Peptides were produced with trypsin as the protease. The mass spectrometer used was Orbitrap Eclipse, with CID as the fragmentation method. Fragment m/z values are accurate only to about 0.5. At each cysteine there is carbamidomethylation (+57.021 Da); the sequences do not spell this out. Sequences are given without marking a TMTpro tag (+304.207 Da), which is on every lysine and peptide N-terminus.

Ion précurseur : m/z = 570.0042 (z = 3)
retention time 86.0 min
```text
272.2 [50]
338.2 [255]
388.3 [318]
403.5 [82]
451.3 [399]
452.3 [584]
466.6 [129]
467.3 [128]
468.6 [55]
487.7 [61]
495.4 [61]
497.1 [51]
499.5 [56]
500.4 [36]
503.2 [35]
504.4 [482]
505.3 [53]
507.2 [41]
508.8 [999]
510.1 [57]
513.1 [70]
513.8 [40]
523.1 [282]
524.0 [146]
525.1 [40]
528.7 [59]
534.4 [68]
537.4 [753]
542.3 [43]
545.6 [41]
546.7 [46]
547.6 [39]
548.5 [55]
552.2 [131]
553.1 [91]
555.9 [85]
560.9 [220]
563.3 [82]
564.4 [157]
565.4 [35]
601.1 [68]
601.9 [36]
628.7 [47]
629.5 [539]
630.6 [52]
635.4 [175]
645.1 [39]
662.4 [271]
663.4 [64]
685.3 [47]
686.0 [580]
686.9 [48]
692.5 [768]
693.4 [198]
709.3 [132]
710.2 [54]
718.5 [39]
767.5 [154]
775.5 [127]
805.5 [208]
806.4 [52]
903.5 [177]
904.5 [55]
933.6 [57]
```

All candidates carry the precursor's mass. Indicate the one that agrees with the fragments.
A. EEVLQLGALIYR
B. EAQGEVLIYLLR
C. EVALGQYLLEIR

Chosen: A (EEVLQLGALIYR).

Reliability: secure
Annotated peaks: {"y2": 338.2, "b4^2": 388.3, "y7^2": 403.5, "y3": 451.3, "b5^2": 452.3, "b6^2": 508.8, "b7^2": 537.4, "b2": 563.3, "y4": 564.4, "y4 iso1": 565.4, "b9^2": 629.5, "y5": 635.4, "b3": 662.4, "b3 iso1": 663.4, "b10^2": 686.0, "y6": 692.5, "y6 iso1": 693.4, "b11^2": 767.5, "b4": 775.5, "y7": 805.5, "y7 iso1": 806.4, "b5": 903.5, "b5 iso1": 904.5, "y8": 933.6}